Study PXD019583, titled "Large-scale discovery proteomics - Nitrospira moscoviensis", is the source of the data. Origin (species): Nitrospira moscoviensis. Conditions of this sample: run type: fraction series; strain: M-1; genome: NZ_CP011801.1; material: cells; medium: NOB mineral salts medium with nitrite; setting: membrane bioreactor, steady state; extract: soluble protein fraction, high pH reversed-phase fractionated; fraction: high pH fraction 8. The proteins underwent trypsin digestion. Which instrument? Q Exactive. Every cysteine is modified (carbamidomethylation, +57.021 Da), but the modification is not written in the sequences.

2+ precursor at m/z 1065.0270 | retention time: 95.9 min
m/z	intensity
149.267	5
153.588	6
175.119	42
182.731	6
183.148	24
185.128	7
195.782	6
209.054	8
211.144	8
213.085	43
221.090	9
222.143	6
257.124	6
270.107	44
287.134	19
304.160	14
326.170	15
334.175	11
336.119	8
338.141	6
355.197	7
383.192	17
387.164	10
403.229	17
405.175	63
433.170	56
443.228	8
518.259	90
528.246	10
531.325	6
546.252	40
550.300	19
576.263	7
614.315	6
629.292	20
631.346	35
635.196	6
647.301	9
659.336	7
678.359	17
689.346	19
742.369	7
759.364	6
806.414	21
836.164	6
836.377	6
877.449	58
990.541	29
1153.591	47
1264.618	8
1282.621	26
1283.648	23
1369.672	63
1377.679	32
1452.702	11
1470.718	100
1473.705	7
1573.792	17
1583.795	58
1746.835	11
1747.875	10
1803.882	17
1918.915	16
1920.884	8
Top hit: LPDGYLTSEYIAQQFVER, probability 99%
Modified residues: none
Chemical formula: C97H145N23O31
Theoretical neutral mass: 2128.0477 Da
Error: -3.9 ppm
Explained intensity: 77%
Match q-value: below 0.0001
Protein match: Uncharacterized protein (NITMOv2_0253, A0A0K2G7V1)
Organism: Nitrospira moscoviensis
Measured neutral mass: 2128.039 Da
Peak assignments: 1470.718 [y12]; 518.259 [a5]; 1369.672 [y11]; 1583.795 [y13]; 877.449 [y7]; 433.170 [int. PDGY]; 1153.591 [y9]; 270.107 [int. PDG]; 213.085 [int. PD]; 175.119 [y1]; 546.252 [b5]; 631.346 [a6]; 990.541 [y8]; 1282.621 [y10]; 183.148 [a2]; 806.414 [y6]; 550.300 [y4]; 287.134 [y2-NH3]; 1803.882 [y15]; 383.192 [b4]; 403.229 [y3]; 678.359 [y5]; 1918.915 [y16]; 326.170 [b3]; 304.160 [y2]; 334.175 [int. GYL]; 1452.702 [y12-H2O]; 528.246 [b5-H2O]; 221.090 [int. GY]; 647.301 [int. PDGYLT]; 336.119 [int. DGY]; 211.144 [b2]; 1264.618 [y10-H2O]; 355.197 [a4]; 742.369 [b7-H2O]; 185.128 [int. IA]; 659.336 [b6]; 257.124 [int. QQ]